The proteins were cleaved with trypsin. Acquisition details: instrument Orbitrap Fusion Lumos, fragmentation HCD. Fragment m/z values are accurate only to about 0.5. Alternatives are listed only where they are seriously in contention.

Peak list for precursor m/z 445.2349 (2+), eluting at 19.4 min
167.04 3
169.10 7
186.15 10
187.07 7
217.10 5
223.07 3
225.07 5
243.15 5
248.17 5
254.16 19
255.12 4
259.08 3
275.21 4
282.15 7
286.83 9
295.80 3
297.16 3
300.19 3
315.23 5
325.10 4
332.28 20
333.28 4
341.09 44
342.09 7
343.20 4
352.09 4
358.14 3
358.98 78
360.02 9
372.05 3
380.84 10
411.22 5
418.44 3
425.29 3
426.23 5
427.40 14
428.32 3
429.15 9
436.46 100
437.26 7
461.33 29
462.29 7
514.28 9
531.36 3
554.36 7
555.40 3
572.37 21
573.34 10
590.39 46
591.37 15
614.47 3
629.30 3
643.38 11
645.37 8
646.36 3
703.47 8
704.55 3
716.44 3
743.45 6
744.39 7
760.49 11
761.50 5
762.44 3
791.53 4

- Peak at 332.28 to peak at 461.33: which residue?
  Subtraction gives 129.05, which matches the residue mass of glutamate (E) (129.04).

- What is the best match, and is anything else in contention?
  EGIEEGKK, probability 99%

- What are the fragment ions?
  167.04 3 n/a
169.10 7 b2-H2O
186.15 10 n/a
187.07 7 n/a
217.10 5 n/a
223.07 3 n/a
225.07 5 n/a
243.15 5 n/a
248.17 5 n/a
254.16 19 n/a
255.12 4 n/a
259.08 3 n/a
275.21 4 y2
282.15 7 b3-H2O
286.83 9 y5-H2O(2+)
295.80 3 n/a
297.16 3 n/a
300.19 3 b3
315.23 5 y3-NH3
325.10 4 n/a
332.28 20 y3
333.28 4 n/a
341.09 44 n/a
342.09 7 n/a
343.20 4 n/a
352.09 4 n/a
358.14 3 n/a
358.98 78 n/a
360.02 9 n/a
372.05 3 n/a
380.84 10 y7(2+)
411.22 5 b4-H2O
418.44 3 n/a
425.29 3 n/a
426.23 5 n/a
427.40 14 n/a
428.32 3 n/a
429.15 9 b4
436.46 100 p-H2O(2+)
437.26 7 n/a
461.33 29 y4
462.29 7 y4+i
514.28 9 n/a
531.36 3 n/a
554.36 7 n/a
555.40 3 n/a
572.37 21 y5-H2O
573.34 10 n/a
590.39 46 y5
591.37 15 y5+i
614.47 3 n/a
629.30 3 n/a
643.38 11 n/a
645.37 8 n/a
646.36 3 n/a
703.47 8 y6
704.55 3 y6+i
716.44 3 n/a
743.45 6 n/a
744.39 7 n/a
760.49 11 y7
761.50 5 y7+i
762.44 3 n/a
791.53 4 n/a